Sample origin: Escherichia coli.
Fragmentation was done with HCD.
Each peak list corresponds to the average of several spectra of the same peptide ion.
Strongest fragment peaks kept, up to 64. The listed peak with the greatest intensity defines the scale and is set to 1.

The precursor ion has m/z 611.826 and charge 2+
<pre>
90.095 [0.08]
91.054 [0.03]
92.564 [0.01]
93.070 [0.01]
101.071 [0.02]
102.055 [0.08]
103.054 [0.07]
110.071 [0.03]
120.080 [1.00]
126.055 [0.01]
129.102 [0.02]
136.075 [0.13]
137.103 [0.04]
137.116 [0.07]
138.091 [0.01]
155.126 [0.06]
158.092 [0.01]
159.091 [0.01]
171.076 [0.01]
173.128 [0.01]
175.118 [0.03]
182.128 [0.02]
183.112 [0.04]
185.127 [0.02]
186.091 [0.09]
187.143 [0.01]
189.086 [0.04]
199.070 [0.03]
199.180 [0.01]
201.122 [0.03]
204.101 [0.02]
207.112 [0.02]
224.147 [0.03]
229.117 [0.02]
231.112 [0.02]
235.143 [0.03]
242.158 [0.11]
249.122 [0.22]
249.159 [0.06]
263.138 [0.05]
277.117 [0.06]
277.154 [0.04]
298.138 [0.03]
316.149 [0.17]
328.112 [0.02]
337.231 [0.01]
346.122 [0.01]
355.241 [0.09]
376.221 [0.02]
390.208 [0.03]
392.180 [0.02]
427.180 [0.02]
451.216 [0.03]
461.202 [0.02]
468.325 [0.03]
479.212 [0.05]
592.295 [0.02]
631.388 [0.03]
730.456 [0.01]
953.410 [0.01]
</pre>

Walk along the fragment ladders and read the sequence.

Precursor m/z 611.826 at 2+ works out to 1221.637 Da neutral mass.

The y series is read from the C-terminus and starts from water plus a proton (19.018):
y1 155.126: +136.108 = K(+8.01)
y2 242.158: +87.032 = S
y3 355.241: +113.083 = L/I
y4 468.325: +113.084 = L/I
y5 631.388: +163.063 = Y
y6 730.456: +99.068 = V
From the last y ion up to MH+: 492.19 = an unresolved gap

The steps fix <492.19>VYLLSK[Label:13C(6)15N(2)], where a mass stands for residues that they leave open. Mass does not tell L from I, so L stands for either.

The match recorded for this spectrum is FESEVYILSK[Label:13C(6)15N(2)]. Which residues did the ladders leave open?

Gap 492.19 -> FESE (492.186)
Total: 1221.637 Da calculated, 1221.637 Da from the precursor.

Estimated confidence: 99%
Explained peaks: y1 = 155.126 | y2 = 242.158 | y3 = 355.241 | y4 = 468.325 | y5 = 631.388 | y6 = 730.456 | b2 = 277.117 | y1-H2O = 137.116 | y2-H2O = 224.147 | y3-H2O = 337.231 | a2 = 249.122 | int. LS-CO = 173.128 | int. LS-H2O = 183.112 | int. LS = 201.122 | int. EV = 229.117 | int. VY-CO = 235.143 | int. YI-CO = 249.159 | int. VY = 263.138 | int. YI = 277.154 | int. SEV-H2O = 298.138 | int. SEV = 316.149 | int. ESE-H2O = 328.112 | int. ESE = 346.122 | int. VYI = 376.221 | int. EVY = 392.180 | int. SEVY = 479.212 | immonium E = 102.055 | immonium F = 120.080 | immonium Y = 136.075